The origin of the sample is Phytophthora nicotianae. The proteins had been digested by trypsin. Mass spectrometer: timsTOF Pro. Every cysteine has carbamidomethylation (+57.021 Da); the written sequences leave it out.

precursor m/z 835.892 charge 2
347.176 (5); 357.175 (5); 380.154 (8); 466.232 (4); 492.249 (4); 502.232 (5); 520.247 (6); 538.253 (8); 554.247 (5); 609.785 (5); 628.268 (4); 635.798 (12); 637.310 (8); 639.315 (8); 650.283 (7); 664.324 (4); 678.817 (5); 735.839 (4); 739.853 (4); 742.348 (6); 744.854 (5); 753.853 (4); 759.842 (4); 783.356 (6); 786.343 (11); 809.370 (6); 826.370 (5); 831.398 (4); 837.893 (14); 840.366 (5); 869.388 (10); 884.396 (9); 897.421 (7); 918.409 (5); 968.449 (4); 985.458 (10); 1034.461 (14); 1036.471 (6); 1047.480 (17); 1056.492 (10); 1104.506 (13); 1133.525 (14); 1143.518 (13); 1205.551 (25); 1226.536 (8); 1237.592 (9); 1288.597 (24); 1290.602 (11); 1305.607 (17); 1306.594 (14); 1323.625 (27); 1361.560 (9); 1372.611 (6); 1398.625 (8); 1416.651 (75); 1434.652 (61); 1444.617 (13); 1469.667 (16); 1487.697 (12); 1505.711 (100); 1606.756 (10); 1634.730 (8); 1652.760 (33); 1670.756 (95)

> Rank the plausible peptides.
{"STVSYVGHSEGTTQAF": "confident"}

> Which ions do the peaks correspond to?
  357.175 b4-H2O
  466.232 y4
  520.247 b5-H2O
  538.253 b5
  783.356 y15-H2O²⁺
  831.398 b8
  840.366 y8
  1034.461 y10
  1047.480 b10
  1104.506 b11
  1133.525 y11
  1205.551 b12
  1288.597 b13-H2O
  1306.594 b13
  1416.651 b14-H2O
  1434.652 b14
  1487.697 b15-H2O
  1505.711 b15

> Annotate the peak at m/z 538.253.
The ion b5 accounts for m/z 538.253: the first 5 residues (STVSY), charge 1+.

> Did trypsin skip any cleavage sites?
Zero.

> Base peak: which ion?
m/z 1505.711 is b15: the first 15 residues (STVSYVGHSEGTTQA), charge 1+.

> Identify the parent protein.
Lipase (L914_04569, W2NSK2), residues 185 to 200; number of other genes with the same peptide: 2.